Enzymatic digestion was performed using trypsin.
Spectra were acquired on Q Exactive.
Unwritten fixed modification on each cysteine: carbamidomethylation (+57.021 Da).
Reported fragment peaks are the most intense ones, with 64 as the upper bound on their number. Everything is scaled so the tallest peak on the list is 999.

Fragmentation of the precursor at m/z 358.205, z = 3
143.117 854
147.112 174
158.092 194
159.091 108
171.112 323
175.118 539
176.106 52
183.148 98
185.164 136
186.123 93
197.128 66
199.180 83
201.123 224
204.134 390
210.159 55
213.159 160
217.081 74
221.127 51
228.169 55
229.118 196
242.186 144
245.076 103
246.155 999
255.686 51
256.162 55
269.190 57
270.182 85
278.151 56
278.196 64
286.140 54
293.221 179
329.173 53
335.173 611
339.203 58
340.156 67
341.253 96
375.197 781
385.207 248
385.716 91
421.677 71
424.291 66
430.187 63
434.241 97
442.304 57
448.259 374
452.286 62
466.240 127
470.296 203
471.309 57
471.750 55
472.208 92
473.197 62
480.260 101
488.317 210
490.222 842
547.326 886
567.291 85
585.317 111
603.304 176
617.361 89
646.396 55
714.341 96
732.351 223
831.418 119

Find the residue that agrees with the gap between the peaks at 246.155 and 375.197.
The gap equals 129.042 and corresponds to glutamate (E), which has a residue mass of 129.043.

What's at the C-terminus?
It is arginine (R).

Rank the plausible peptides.
  LKVELDEAR - near certain, 99%

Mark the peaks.
158.09 y1-NH3, 175.12 y1, 242.19 b2, 246.16 y2, 341.25 b3, 375.20 y3, 442.30 a4, 452.29 b4-H2O, 470.30 b4, 471.75 y8-NH3++, 473.20 y4-NH3, 480.26 y8++, 490.22 y4, 603.30 y5, 714.34 y6-H2O, 732.35 y6, 831.42 y7